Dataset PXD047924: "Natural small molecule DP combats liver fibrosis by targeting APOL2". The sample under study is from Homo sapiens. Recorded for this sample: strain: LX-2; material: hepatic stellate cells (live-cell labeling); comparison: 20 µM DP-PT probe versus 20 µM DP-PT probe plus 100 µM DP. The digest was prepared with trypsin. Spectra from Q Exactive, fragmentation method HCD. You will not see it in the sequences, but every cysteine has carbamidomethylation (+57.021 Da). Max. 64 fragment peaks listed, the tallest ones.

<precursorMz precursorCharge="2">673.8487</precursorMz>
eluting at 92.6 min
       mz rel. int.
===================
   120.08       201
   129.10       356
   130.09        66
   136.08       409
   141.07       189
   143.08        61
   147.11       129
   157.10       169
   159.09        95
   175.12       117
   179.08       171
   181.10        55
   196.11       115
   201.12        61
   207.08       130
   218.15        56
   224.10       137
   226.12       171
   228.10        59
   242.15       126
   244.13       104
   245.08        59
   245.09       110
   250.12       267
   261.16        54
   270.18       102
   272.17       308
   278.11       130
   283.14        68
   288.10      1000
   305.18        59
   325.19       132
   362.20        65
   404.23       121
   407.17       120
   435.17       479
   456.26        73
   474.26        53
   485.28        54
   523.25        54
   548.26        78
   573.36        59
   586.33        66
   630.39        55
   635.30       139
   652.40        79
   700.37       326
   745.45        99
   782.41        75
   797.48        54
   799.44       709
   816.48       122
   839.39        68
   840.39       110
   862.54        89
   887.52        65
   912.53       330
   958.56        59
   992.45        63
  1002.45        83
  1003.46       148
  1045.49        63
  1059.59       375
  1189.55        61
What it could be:
  (+43.01)-PM(+15.99)FIVNTNVPR (prob. 0.75)
  (+43.01)-P(+15.99)MFIVNTNVPR (prob. 0.10)
The peaks do not settle the modification site.
From protein: Macrophage migration inhibitory factor (MIF, P14174)
Species: Homo sapiens
Peak annotations for the first candidate:
m/z 175.12: y1
m/z 272.17: y2
m/z 485.28: y4
m/z 586.33: y5
m/z 700.37: y6
m/z 799.44: y7
m/z 912.53: y8
m/z 1059.59: y9
m/z 141.07: b1
m/z 288.10: b2
m/z 435.17: b3
m/z 548.26: b4
m/z 782.41: y7-NH3
m/z 224.10: b2-CH4SO
m/z 407.17: a3
m/z 120.08: imm F